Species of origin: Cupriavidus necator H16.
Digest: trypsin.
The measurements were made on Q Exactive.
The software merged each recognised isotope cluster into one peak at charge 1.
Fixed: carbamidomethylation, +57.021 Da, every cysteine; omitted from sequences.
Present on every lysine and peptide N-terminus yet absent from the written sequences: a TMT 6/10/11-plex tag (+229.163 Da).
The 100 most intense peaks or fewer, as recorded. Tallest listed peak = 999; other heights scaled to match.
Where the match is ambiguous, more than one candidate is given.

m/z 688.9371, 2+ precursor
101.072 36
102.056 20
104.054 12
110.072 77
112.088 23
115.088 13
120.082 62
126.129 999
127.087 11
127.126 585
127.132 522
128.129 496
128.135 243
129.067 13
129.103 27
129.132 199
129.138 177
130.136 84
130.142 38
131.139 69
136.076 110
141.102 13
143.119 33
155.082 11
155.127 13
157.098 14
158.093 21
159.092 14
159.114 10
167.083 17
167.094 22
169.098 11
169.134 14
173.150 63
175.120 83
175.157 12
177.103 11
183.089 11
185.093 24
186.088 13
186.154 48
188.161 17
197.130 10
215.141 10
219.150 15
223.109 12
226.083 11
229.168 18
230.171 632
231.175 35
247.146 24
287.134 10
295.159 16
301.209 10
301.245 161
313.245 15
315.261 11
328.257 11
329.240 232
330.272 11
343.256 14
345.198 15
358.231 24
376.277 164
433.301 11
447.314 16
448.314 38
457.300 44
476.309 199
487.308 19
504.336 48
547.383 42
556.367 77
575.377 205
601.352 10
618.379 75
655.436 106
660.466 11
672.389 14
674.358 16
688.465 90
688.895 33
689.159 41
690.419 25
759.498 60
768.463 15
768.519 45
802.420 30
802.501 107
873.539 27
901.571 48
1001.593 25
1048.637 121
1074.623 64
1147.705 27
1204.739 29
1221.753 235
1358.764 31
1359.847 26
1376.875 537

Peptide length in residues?
The peptide has 8 residues.

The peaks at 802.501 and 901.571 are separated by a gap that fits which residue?
The gap is 99.070, which matches valine (V), residue mass 99.068.

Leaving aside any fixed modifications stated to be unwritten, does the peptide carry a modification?
No.

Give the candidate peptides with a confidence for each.
VFVIANQK
Estimated probability: 98%

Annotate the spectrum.
ion	m/z
imm. Q	101.072
imm. F	120.082
tag reporter	126.129
tag reporter	127.126
tag reporter	127.132
tag reporter	128.129
tag reporter	128.135
tag reporter	129.132
tag reporter	129.138
tag reporter	130.136
tag reporter	130.142
tag reporter	131.139
cleaved tag	230.171
cleaved tag M+1	231.175
a1	301.245
b1	329.240
y1	376.277
a2	448.314
b2	476.309
y2-NH3	487.308
y2	504.336
a3	547.383
b3	575.377
y3-NH3	601.352
y3	618.379
y4-NH3	672.389
b5	759.498
y5	802.501
b6	873.539
y6	901.571
b7	1001.593
y7	1048.637
precursor	1376.875

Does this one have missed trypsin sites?
None present.

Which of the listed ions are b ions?
b1, b2, b3, b5, b6 and b7.